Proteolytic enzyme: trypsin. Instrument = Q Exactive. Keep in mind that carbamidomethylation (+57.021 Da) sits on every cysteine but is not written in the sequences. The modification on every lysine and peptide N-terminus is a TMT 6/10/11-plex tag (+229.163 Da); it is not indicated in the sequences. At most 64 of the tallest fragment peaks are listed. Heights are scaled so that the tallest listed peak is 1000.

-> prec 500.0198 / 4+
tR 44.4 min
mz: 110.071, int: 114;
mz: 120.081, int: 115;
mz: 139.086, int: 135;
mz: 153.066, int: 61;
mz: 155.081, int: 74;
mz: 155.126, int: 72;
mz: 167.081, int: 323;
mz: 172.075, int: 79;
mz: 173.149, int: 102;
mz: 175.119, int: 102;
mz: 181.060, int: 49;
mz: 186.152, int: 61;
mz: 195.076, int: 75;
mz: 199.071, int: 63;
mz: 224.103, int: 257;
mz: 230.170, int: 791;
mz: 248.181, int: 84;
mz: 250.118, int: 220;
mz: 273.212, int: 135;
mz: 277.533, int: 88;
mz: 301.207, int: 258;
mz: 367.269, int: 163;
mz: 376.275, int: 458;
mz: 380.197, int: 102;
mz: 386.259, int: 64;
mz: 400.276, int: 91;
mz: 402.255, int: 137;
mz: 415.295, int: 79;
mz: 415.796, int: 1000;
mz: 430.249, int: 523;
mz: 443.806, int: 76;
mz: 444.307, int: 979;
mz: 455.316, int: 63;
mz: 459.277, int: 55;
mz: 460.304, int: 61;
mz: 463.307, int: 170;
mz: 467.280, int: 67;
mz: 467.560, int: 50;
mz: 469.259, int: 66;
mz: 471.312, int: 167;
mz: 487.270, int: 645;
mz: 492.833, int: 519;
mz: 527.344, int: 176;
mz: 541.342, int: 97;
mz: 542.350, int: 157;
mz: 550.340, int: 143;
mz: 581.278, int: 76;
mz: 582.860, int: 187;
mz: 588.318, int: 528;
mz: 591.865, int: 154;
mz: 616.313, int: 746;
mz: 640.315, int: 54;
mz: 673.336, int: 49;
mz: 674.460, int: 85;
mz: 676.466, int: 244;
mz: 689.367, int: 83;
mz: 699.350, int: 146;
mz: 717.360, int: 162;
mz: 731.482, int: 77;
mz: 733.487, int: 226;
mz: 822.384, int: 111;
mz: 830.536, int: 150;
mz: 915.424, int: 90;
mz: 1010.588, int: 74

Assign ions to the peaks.
y1 +K 376.275
y2²⁺ +K 367.269
y3²⁺ +P 415.796
y3³⁺ 277.533
y4²⁺ +G 444.307
y5²⁺ +P 492.833
b1 +A 301.207
b2 +E 430.249
b3 +G 487.270
b4 +E 616.313
b5 +T 717.360
y6-H3PO4²⁺ 527.344
y7-H3PO4²⁺ 591.865
b3-H2O 469.259
b5-H2O 699.350
b7-H3PO4 915.424
a1 273.212
a2 402.255
a3 459.277
a4 588.318
a5 689.367
int(PG) 155.081
int(PK) 455.316
whole tag 230.170

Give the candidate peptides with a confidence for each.
AEGETES(+79.97)PGPKK (secure)

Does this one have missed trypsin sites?
Missed sites: 1, after K11.